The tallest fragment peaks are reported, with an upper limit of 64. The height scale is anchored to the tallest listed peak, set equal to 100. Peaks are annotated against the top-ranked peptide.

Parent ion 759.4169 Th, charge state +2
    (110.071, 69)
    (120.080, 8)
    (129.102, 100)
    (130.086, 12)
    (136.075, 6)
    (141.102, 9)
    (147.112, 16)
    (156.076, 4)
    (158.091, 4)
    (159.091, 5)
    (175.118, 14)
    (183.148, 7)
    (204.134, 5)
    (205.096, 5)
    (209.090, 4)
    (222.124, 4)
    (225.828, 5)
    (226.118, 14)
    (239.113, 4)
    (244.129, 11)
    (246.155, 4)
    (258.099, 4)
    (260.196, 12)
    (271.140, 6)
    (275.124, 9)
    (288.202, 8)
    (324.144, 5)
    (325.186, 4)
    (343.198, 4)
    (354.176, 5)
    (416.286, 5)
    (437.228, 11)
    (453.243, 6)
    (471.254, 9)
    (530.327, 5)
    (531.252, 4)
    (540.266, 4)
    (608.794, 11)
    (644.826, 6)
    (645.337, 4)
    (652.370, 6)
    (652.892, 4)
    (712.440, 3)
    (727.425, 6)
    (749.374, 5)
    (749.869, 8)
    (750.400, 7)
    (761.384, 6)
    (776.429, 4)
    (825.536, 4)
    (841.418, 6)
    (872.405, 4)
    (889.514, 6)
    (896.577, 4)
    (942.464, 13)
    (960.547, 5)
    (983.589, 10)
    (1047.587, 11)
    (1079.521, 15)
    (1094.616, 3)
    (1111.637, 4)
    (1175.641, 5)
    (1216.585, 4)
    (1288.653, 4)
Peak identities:
y1	147.112
y2	260.196
y4	416.286
y5	530.327
y7	776.429
y8	889.514
y9	960.547
y10	1047.587
y11	1175.641
y12²⁺	652.370
b3	343.198
b4	471.254
y1-H2O	129.102
y1-NH3	130.086
y10-CH4SO	983.589
y11-CH4SO	1111.637
b3-H2O	325.186
b4-H2O	453.243
ID: VDKQSALM(+15.99)VNGVLK (prob. 99%)
PTMs: oxidation on M8
Elemental formula: C65H116N18O21S
Calculated mass: 1516.8283 Da
Bond coverage: 10 of 13
Neutral mass: 1516.819 Da

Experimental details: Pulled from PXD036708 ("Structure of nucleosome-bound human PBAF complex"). The sample was prepared from Homo sapiens. Sample details: strain: Expi293F; material: purified recombinant PBAF complex bound to acetylated nucleosome; treatment: DSS cross-linking with ADP-BeF3. Peptides were generated by digestion with trypsin. Measured on Q Exactive (HCD).